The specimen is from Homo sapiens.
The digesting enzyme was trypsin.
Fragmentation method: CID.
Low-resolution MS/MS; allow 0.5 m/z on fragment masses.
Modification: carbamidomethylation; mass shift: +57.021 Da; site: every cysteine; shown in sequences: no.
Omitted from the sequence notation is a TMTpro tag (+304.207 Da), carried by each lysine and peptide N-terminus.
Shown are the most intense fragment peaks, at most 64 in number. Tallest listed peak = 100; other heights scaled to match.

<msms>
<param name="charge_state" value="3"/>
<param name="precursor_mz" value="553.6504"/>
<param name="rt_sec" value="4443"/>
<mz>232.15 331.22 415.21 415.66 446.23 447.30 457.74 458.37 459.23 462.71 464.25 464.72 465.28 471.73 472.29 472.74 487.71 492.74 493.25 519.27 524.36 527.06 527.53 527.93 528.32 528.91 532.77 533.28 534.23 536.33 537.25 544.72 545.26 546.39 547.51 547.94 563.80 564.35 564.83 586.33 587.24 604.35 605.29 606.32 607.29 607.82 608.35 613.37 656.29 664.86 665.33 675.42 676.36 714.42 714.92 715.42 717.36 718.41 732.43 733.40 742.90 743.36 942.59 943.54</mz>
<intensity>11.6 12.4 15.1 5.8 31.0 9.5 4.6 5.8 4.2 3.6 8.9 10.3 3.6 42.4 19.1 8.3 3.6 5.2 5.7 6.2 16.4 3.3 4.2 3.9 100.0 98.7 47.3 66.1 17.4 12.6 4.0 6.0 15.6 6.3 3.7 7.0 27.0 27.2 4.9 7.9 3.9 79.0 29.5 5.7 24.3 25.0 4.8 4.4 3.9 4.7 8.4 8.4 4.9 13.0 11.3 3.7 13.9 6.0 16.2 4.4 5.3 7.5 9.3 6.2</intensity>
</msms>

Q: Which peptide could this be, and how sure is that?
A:
#1 AGIEGPLLASDVGR, confident

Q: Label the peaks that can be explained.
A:
- y(2) +GR, 232.15
- y(3) +V, 331.22
- y(4) +D, 446.23
- y(5) +S, 533.28
- y(6) +A, 604.35
- y(7) +L, 717.36
- y(9)^2+ +PL, 464.72
- y(10)^2+ +G, 492.74
- b(4), 675.42
- b(5) +G, 732.43
- b(7) +PL, 942.59
- b(7)^2+, 471.73
- b(9)^2+ +LA, 563.80
- b(10)^2+ +S, 607.82
- b(11)^2+ +D, 665.33
- b(13)^2+ +VG, 742.90
- y(6)-H2O, 586.33
- b(8)^2+ or b(3)-H2O, 528.32
- b(5)-H2O or b(12)^2+, 714.42
- y(4) isotope, 447.30
- y(5) isotope, 534.23
- y(6) isotope, 605.29
- b(4) isotope, 676.36
- y(7) isotope, 718.41
- b(5) isotope, 733.40
- b(7) isotope, 943.54

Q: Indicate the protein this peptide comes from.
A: Protein SON (SON, P18583), residues 1750 to 1763.

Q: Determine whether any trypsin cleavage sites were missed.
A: None.

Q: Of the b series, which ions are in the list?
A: b4, b5, b7, b9, b10, b11 and b13.

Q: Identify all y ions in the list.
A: y2, y3, y4, y5, y6, y7, y9 and y10.